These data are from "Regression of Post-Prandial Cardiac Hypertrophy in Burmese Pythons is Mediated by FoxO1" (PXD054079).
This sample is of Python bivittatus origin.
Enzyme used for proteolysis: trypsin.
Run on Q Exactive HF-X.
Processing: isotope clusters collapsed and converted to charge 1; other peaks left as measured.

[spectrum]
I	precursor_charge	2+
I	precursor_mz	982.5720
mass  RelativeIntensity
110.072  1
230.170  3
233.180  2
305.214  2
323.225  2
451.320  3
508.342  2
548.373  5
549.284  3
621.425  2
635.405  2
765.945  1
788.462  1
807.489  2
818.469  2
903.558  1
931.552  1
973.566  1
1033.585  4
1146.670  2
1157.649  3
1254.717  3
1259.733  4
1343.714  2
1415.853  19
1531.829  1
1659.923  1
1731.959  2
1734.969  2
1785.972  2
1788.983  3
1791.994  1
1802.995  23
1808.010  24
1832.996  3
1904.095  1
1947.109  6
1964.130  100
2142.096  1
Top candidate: (+304.21)-EDLRLPEGELGK(+304.21)
Reliability: 0.99
Modifications: a TMTpro tag on the N-terminus and a TMTpro tag on K12 | Matched intensity: 62% | Bonds covered: 8 of 11 | Source protein: Eukaryotic translation initiation factor 5A (EIF5A, A0A9F2WG64) | Species: Python bivittatus | Observed mass: 1963.129 Da | Stretches of unproven order: L3-R4, P6-E7, G8-E9
Peak identities: y1 = 451.320, y2 = 508.342, y3 = 621.425, y5 = 807.489, y7 = 1033.585, y8 = 1146.670, y10 = 1415.853, y11^2 = 765.945, b2 = 549.284, b4 = 818.469, b5 = 931.552, b7 = 1157.649, b9 = 1343.714, a5 = 903.558, p-H2O^2 = 973.566, p = 1964.130, tag ion = 305.214